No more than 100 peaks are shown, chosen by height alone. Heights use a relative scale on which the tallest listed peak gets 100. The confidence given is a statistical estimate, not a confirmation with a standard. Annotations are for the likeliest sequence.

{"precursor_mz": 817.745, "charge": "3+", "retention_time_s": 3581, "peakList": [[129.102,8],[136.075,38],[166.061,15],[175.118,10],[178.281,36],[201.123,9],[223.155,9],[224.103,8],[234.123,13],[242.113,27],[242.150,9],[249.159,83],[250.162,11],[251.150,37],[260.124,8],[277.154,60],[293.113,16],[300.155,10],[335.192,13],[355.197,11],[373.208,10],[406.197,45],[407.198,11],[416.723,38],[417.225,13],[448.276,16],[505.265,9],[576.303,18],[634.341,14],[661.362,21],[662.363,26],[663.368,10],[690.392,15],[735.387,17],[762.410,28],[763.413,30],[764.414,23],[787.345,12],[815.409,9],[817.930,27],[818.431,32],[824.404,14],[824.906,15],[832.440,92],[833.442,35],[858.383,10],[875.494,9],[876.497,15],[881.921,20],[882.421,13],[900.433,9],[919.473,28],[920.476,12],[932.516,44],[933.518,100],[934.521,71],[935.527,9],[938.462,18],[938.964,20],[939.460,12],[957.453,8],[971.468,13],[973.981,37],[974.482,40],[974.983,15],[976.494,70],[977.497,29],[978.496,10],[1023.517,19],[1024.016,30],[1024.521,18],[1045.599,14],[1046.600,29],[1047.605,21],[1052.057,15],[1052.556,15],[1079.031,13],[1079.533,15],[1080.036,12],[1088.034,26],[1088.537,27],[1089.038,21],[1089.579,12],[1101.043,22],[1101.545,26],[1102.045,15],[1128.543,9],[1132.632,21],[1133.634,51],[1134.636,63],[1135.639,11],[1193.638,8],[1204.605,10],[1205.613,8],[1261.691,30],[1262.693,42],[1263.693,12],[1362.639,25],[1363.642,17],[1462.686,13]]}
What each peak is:
y3 +TSK 335.19
y4 +L 448.28
y6 +GE 634.34
y7 +T 735.39
y8 +P 832.44
y8++ 416.72
y9 +S 919.47
y10 +G 976.49
y11 +L 1089.58
y12 +D 1204.61
y14 +EE 1462.69
y16++ +GK 824.40
y17++ +D 881.92
y18++ +I 938.46
y19++ +A 973.98
y20++ +V 1023.52
y21++ +E 1088.03
b2 +LY 277.15
b3 +E 406.20
b4 +V 505.27
b5 +A 576.30
b12 1362.64
y1-H2O 129.10
y8-NH3 815.41
y21-H2O++ 1079.03
b17-H2O++ 900.43
a2 249.16
internal GSP-H2O 224.10
internal GSP 242.11
internal YE 293.11
internal EVA 300.16
internal LGSP 355.20
Y immonium 136.08
a2 13C 250.16
b3 13C 407.20
y8++ 13C 417.23
y16++ 13C 824.91
y8 13C 833.44
y17++ 13C 882.42
y9 13C 920.48
y18++ 13C 938.96
y18++ 13C2 939.46
y19++ 13C 974.48
y19++ 13C2 974.98
y10 13C 977.50
y10 13C2 978.50
y20++ 13C 1024.02
y20++ 13C2 1024.52
y21-H2O++ 13C 1079.53
y21-H2O++ 13C2 1080.04
y21++ 13C 1088.54
y21++ 13C2 1089.04
y12 13C 1205.61
b12 13C 1363.64
Best candidate: LYEVAIDGKEEDLGSPTGELTSK, 0.99
Modified residues: none
Formula: C106H171N25O41
Calculated monoisotopic mass: 2450.2064 Da
Explained intensity: 54%
Bonds covered: 16 of 22
Protein's organism: Homo sapiens
Measured neutral mass: 2450.213 Da
Stretches of unproven order: L1-Y2, G8-K9, G18-E19, T21-K23

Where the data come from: The material is from Homo sapiens. Sample conditions: strain: U2OS; material: cells; genotype: overexpression of TMEM55B-GFP; extract: GFP immunoprecipitation, gel bands. enzyme=trypsin. Instrument: Orbitrap Fusion Lumos; fragmentation: HCD.